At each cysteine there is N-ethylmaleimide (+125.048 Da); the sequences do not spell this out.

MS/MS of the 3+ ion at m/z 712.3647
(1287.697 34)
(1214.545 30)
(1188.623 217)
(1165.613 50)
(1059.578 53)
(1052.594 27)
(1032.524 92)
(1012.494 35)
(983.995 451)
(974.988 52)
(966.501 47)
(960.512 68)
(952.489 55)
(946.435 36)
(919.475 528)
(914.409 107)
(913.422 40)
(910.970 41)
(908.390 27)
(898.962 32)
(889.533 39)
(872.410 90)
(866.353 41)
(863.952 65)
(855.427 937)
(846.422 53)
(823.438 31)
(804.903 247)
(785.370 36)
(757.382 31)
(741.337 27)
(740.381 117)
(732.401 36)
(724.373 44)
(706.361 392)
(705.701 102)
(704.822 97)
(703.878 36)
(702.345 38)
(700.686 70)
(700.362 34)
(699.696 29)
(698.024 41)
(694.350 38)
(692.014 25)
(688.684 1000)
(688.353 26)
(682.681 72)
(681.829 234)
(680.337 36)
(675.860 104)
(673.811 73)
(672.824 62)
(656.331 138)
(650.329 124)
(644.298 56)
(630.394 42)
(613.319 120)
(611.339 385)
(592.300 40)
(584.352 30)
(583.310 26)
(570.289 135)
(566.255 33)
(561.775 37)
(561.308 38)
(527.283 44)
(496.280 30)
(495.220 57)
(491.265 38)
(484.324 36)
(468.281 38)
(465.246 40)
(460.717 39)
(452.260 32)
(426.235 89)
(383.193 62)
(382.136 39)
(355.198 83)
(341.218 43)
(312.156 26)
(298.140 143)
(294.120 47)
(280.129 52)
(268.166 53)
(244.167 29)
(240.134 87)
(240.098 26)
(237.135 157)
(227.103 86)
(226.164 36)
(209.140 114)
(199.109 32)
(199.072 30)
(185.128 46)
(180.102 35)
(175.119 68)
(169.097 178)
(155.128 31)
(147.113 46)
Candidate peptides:
1) APEKTEEELRGYSQIQTR | firm, 99%
Monoisotopic mass: 2134.0655 Da; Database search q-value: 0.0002; Protein: GH07340p (Dmel\CG7556, Q9VWL4); Position in protein: 265-282; Order not fixed by the main ion series: L9-R10, G11-Y12, S13-T17
Peak identities: b2 (169.097) | y1 (175.119) | PE-CO internal (199.109) | PE internal (227.103) | b3-H2O (280.129) | b3 (298.140) | PEK internal (355.198) | b4 (426.235) | b5 (527.283) | b10++ (592.300) | y10++ (611.339) | y15+++ (613.319) | b6 (656.331) | y11++ (675.860) | y17+++ (688.684) | b12++ (702.345) | parent-H2O+++ (706.361) | y6 (732.401) | y12++ (740.381) | b7 (785.370) | y13++ (804.903) | y14-H2O++ (846.422) | y14++ (855.427) | y15-NH3++ (910.970) | b8 (914.409) | y15++ (919.475) | y8 (952.489) | y16-H2O++ (974.988) | y16++ (983.995) | y17++ (1032.524)

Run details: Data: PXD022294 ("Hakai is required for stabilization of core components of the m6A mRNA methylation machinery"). The sample analysed here came from Drosophila melanogaster. Sample conditions: strain: S2R+; material: cells; silac mix: Hakai knockdown (heavy) vs lacZ control knockdown (light), forward. The protease here was trypsin. Peptides were fragmented with HCD and the spectra were recorded on Q Exactive Plus.